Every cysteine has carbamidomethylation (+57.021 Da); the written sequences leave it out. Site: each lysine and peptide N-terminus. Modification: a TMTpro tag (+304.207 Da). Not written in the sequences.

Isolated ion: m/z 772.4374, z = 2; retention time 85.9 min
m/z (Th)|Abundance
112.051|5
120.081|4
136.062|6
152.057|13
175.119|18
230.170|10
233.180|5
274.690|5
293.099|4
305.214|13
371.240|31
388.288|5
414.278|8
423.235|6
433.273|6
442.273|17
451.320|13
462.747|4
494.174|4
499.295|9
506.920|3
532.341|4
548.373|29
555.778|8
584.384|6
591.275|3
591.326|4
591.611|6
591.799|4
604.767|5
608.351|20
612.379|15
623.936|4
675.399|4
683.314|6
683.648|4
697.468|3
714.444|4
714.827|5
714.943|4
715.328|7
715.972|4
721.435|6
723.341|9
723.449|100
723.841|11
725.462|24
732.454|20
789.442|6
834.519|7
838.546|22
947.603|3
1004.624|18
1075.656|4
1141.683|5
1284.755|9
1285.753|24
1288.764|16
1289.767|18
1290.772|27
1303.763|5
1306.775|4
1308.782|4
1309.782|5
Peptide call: HGLLLPAS(ph)PVR
Reliability: confident, 99%
Molecular formula: C61[13C]7H116N17[15N]2O19P
Calculated mass: 1542.8608 Da
Precursor error: -0.4 ppm
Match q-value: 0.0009
Protein: P2R1A-PPP2R2A-interacting phosphatase regulator 1 (Pabir1, Q9DB52)
Species: Mus musculus
Precursor neutral mass: 1542.860 Da
Peaks accounted for:
175.12 y1+
371.24 y3+
442.27 b1+
499.30 b2+
612.38 b3+
725.46 b4+
838.55 b5+
608.35 y6-H3PO4+
721.44 y7-H3PO4+
834.52 y8-H3PO4+
947.60 y9-H3PO4+
1004.62 y10-H3PO4+
1075.66 b8-H3PO4+
414.28 a1+
584.38 a3+
697.47 a4+
723.45 parent-H3PO4++
305.21 intact tag

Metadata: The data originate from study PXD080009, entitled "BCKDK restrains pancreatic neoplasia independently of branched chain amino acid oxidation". This sample is of Mus musculus origin. Conditions of this sample: material: pancreas tissue; extract: phosphopeptide enrichment (Fe-NTA). The protease used was trypsin. The peptide ions were fragmented by HCD; the mass spectrometer was Orbitrap Fusion Lumos.